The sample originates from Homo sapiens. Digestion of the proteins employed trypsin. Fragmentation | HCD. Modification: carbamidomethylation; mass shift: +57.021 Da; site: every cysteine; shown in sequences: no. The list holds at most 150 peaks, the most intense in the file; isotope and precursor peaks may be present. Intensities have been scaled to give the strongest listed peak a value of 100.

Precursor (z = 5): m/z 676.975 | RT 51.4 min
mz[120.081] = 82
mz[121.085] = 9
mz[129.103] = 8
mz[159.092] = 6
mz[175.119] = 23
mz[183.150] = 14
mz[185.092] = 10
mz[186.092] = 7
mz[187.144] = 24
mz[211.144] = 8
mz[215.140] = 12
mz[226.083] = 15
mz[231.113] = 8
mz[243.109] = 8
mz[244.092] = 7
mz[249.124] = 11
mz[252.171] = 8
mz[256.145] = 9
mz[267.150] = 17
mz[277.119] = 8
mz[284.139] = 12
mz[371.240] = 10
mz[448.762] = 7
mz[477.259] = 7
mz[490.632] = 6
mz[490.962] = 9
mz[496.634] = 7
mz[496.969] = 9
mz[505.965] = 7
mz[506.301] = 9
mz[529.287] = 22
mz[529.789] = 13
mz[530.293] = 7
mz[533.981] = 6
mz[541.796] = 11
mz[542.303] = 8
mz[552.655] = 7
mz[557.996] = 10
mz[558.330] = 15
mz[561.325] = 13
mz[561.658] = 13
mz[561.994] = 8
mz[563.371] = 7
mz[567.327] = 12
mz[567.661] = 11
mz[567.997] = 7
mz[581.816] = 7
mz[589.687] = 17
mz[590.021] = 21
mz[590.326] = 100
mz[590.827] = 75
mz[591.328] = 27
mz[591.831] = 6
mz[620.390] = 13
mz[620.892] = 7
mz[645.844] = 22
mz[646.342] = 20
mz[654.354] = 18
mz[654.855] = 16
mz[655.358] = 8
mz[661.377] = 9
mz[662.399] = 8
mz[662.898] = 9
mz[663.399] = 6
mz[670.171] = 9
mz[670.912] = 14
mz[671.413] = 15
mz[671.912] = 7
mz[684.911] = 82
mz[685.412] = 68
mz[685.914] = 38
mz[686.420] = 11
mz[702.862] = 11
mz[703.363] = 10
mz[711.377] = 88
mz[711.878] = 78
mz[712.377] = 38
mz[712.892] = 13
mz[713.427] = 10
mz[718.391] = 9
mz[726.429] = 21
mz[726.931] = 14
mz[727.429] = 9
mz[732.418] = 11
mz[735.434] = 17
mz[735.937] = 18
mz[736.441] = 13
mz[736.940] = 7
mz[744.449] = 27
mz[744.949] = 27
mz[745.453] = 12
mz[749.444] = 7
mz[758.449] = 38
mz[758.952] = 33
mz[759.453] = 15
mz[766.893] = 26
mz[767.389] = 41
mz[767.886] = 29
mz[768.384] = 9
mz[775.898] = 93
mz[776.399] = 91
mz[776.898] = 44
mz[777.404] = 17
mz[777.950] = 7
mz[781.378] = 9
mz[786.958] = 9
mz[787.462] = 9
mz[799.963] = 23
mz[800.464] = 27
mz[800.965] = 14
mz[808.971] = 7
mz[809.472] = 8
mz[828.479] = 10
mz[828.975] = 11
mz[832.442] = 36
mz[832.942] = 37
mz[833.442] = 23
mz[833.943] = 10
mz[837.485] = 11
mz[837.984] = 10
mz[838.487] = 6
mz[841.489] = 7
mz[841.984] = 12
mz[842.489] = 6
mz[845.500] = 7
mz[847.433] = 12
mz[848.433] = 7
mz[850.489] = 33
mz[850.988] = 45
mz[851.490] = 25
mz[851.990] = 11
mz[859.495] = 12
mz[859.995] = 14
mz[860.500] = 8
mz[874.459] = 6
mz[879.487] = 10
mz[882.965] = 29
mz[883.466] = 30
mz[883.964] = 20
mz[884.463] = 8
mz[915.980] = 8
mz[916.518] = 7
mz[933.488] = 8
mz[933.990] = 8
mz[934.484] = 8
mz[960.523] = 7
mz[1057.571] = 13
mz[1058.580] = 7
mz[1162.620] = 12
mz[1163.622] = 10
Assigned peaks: Imm-F at 120.081 | Imm-F+i at 121.085 | Imm-W at 159.092 | y1 at 175.119 | a2 at 187.144 | b2 at 215.140 | internal EN-H2O at 226.083 | internal FT-H2O at 231.113 | internal NQ at 243.109 | internal EN at 244.092 | internal FT at 249.124 | internal PW-CO at 256.145 | internal EF at 277.119 | internal PW at 284.139 | b3 at 371.240 | y7²⁺ at 448.762 | y3-NH3 at 477.259 | b13³⁺ at 505.965 | b13³⁺+i at 506.301 | y8²⁺ at 541.796 | y8²⁺+i at 542.303 | b9²⁺ at 563.371 | y9-NH3²⁺ at 581.816 | y9²⁺ at 590.326 | y9²⁺+i at 590.827 | y9²⁺+2i at 591.328 | y9²⁺+3i at 591.831 | b11²⁺ at 620.390 | b11²⁺+i at 620.892 | y10-NH3²⁺ at 645.844 | y10-NH3²⁺+i at 646.342 | y10²⁺ at 654.354 | y10²⁺+i at 654.855 | y10²⁺+2i at 655.358 | y5-NH3 at 661.377 | b12²⁺ at 684.911 | b12²⁺+i at 685.412 | b12²⁺+2i at 685.914 | b12²⁺+3i at 686.420 | y11-NH3²⁺ at 702.862 | y11-NH3²⁺+i at 703.363 | y11²⁺ at 711.377 | y11²⁺+i at 711.878 | y11²⁺+2i at 712.377 | y6-NH3 at 732.418 | y6 at 749.444 | b13²⁺ at 758.449 | b13²⁺+i at 758.952 | b13²⁺+2i at 759.453 | y12-H2O²⁺ at 766.893 | y12-NH3²⁺ at 767.389 | y12-NH3²⁺+i at 767.886 | y12-NH3²⁺+2i at 768.384 | y12²⁺ at 775.898 | y12²⁺+i at 776.399 | y12²⁺+2i at 776.898 | y12²⁺+3i at 777.404 | b14-H2O²⁺ at 799.963 | b14-H2O²⁺+i at 800.464 | b14-H2O²⁺+2i at 800.965 | b14²⁺ at 808.971 | b14²⁺+i at 809.472 | y13²⁺ at 832.442 | y13²⁺+i at 832.942 | y13²⁺+2i at 833.442 | y13²⁺+3i at 833.943 | b15-H2O²⁺ at 850.489 | b15-NH3²⁺ at 850.988 | b15-NH3²⁺+i at 851.490 | b15-NH3²⁺+2i at 851.990 | b15²⁺ at 859.495 | b15²⁺+i at 859.995 | b15²⁺+2i at 860.500 | y14-NH3²⁺ at 874.459 | y7-NH3 at 879.487 | y14²⁺ at 882.965 | y14²⁺+i at 883.466 | y14²⁺+2i at 883.964 | y14²⁺+3i at 884.463 | y15²⁺ at 933.488 | y15²⁺+i at 933.990 | y15²⁺+2i at 934.484 | y9-NH3 at 1162.620 | y9-NH3+i at 1163.622
Assignment: TLRPRFKIIGGEFTTIENQPWFAAIYRR (99%)
Monoisotopic mass: 3379.8306 Da
Share of listed intensity explained: 73%
Cleavages seen: 16 of 27
Protein match: Urokinase-type plasminogen activator (PLAU, P00749)
Species: Homo sapiens
Neutral mass: 3379.839 Da